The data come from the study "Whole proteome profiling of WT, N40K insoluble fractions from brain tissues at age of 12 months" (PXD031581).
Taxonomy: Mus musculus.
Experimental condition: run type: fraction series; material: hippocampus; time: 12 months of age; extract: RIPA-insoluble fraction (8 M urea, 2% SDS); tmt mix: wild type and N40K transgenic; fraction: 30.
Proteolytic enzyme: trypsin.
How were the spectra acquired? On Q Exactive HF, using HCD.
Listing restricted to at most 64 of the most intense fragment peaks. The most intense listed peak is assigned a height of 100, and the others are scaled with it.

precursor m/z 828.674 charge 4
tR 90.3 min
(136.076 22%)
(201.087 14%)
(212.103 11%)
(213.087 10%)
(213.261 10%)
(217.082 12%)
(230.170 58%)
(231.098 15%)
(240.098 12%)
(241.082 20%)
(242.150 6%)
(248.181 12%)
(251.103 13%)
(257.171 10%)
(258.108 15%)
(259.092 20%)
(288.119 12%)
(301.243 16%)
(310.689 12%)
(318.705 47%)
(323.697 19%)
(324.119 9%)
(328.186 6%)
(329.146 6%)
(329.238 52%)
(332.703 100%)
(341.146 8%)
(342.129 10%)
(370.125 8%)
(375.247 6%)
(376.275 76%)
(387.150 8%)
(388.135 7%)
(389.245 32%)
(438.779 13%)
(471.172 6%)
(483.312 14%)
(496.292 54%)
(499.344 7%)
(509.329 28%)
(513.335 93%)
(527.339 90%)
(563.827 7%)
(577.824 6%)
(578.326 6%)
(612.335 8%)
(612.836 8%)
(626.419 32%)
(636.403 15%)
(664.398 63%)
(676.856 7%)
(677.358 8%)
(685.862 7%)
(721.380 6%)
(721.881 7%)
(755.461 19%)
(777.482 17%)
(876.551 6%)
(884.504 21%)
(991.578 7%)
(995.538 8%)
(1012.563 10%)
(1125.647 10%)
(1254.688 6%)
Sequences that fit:
#1 (tmt)-VPTHIVDYSEAEQTEEELQEEIHK(tmt), probability 99%
PTMs: a TMT 6/10/11-plex tag on the N-terminus and a TMT 6/10/11-plex tag on K24; Formula: C139[13C]8H229N33[15N]2O51; Bond coverage: 17 of 23; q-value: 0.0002; Source protein: Mitochondrial Rho GTPase 2 (Rhot2, Q8JZN7); Order not fixed by the main ion series: P2-T3, S9-E10, E12-E16
Explained peaks:
* 376.275 = y1
* 513.335 = y2
* 257.171 = y2²⁺
* 626.419 = y3
* 755.461 = y4
* 884.504 = y5
* 1012.563 = y6
* 1125.647 = y7
* 1254.688 = y8
* 329.238 = b1
* 527.339 = b3
* 664.398 = b4
* 332.703 = b4²⁺
* 777.482 = b5
* 389.245 = b5²⁺
* 876.551 = b6
* 438.779 = b6²⁺
* 991.578 = b7
* 496.292 = b7²⁺
* 577.824 = b8²⁺
* 685.862 = b10²⁺
* 721.380 = b11²⁺
* 995.538 = y6-NH3
* 509.329 = b3-H2O
* 323.697 = b4-H2O²⁺
* 612.335 = b9-H2O²⁺
* 676.856 = b10-H2O²⁺
* 301.243 = a1
* 499.344 = a3
* 636.403 = a4
* 201.087 = int EA
* 213.087 = int TE-H2O
* 217.082 = int SE
* 231.098 = int TE
* 240.098 = int EQ-H2O
* 241.082 = int EE-H2O
* 242.150 = int LQ
* 251.103 = int YS
* 258.108 = int EQ
* 259.092 = int EE
* 288.119 = int SEA
* 328.186 = int IVD
* 329.146 = int AEQ
* 370.125 = int EEE-H2O
* 387.150 = int QEE
* 388.135 = int EEE
* 136.076 = immonium Y
* 230.170 = cleaved tag
* 578.326 = b8²⁺+i
* 612.836 = b9-H2O²⁺+i
* 677.358 = b10-H2O²⁺+i
* 721.881 = b11²⁺+i